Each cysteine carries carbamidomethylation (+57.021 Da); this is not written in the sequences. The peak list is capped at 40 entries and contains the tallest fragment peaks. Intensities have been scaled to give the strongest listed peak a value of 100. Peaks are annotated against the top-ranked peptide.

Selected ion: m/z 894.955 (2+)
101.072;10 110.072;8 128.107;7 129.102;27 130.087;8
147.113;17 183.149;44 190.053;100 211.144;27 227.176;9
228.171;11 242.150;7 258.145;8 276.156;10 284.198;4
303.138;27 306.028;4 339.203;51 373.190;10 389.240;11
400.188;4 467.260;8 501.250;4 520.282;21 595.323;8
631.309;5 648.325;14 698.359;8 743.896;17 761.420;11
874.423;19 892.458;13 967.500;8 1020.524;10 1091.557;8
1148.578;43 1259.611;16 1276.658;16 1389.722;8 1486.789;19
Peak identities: y1 (147.113); y2 (276.156); y3 (389.240); y4 (520.282); y6 (761.420); y7 (892.458); y8 (1020.524); y9 (1091.557); y10 (1148.578); y11 (1276.658); y12 (1389.722); y13 (1486.789); y13^2 (743.896); b1 (190.053); b2 (303.138); b3 (400.188); b6 (698.359); y1-18 (129.102); y1-17 (130.087); y2-18 (258.145); y5-17 (631.309); y11-17 (1259.611); internal LP-28 (183.149); internal LP (211.144); internal LQ (242.150); internal PLQ (339.203); internal QML (373.190); internal PLQGA (467.260); internal QMLQ (501.250); internal PLQGAQ (595.323); imm. Q (101.072)
Shortlist:
* [+42.0106]-M[+15.9949]LPLQGAQMLQMLEK [confident]
Calculated monoisotopic mass: 1787.8984 Da
Matched intensity: 87%
Bonds covered: 13 of 14
Taxon: Homo sapiens
Measured neutral mass: 1787.895 Da

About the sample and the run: The sample originates from Homo sapiens. Sample conditions: run type: fraction series; material: kidney cortex biopsy, pooled; fraction: gel slice 17. Digestion enzyme: trypsin. Instrument for these spectra: Q Exactive HF.